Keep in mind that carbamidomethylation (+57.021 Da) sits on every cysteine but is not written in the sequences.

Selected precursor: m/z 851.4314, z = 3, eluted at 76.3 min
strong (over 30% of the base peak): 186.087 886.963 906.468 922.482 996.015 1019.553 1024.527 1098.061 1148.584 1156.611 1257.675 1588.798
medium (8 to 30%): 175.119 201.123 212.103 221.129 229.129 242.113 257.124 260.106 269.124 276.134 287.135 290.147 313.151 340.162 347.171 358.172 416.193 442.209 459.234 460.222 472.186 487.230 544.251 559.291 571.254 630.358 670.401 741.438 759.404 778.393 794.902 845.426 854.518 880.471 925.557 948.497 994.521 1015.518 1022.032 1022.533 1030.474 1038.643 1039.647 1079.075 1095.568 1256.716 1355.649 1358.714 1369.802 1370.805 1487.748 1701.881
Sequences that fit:
#1 GGAATFGFAALTETTHIFENLLDR 99%
Modifications: none
Calculated monoisotopic mass: 2551.2707 Da
Precursor error: +0.7 ppm
Intensity explained: 66%
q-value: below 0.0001
Protein's organism: Cupriavidus necator
Measured neutral mass: 2551.272 Da
What each peak is: 1024.527 (y(18)^2), 906.468 (y(7)), 1098.061 (y(19)^2), 186.087 (b(3)), 922.482 (y(16)^2), 1588.798 (y(13)), 1156.611 (y(9)), 886.963 (y(15)^2), 1019.553 (y(8)), 1148.584 (y(20)^2), 996.015 (y(17)^2), 487.230 (b(6)-H2O), 1358.714 (y(11)), 175.119 (y(1)), 1487.748 (y(12)), 340.162 (b(5)-H2O), 257.124 (b(4)), 794.902 (y(13)^2), 229.129 (a(4)), 358.172 (b(5)), 630.358 (y(5)), 347.171 (internal-GFAA), 1701.881 (y(14)), 276.134 (internal-GFA), 759.404 (y(6)), 544.251 (b(7)-H2O), 1015.518 (y(18)-H2O^2), 845.426 (p-H2O^3), 290.147 (y(2))

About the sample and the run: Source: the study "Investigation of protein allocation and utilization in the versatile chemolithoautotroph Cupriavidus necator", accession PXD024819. Sample organism: Cupriavidus necator H16. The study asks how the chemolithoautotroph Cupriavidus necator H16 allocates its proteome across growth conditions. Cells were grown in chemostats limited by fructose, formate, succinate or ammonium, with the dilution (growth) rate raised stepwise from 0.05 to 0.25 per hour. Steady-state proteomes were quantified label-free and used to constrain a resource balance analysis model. Conditions of this sample: strain: H16 (DSM 428); genome: GCA_000009285.2; material: whole cells; setting: chemostat steady state; medium: minimal medium, ammonium limitation (fructose carbon source); dilution rate: 0.20 per hour. The protease used was trypsin. Tandem mass spectra were obtained on Q Exactive HF by means of HCD fragmentation.